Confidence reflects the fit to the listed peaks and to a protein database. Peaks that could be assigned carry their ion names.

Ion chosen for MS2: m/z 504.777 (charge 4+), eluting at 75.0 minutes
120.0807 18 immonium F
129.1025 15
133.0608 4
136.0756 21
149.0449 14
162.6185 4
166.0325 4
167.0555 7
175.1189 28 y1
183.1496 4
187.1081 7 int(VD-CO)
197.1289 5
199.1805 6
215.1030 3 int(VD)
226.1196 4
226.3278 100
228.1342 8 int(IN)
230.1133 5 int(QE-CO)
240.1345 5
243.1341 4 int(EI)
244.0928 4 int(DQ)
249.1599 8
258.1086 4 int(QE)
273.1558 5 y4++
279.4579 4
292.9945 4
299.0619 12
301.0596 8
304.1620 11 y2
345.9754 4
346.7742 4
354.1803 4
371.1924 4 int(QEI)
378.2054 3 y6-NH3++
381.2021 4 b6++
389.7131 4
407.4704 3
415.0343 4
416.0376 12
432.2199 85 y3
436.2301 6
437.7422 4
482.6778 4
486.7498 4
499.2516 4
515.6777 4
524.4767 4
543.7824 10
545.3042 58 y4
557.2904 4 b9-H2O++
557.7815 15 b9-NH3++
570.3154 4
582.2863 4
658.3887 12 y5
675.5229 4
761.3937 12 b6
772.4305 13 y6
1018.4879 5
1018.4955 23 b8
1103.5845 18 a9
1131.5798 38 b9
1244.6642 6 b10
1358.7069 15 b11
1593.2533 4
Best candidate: RDFKVDQEIINIIQER - 0.99
Mods: none
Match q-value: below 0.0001
Protein: NADH dehydrogenase [ubiquinone] 1 beta subcomplex subunit 10 (Ndufb10, A6HCX0)

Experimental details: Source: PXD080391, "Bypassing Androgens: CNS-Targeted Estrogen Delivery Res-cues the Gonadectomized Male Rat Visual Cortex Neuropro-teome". The sample derives from Rattus norvegicus. The sample: strain: Brown Norway; material: visual cortex. The peptides come from proteins digested with trypsin. Acquired on Orbitrap Exploris 480.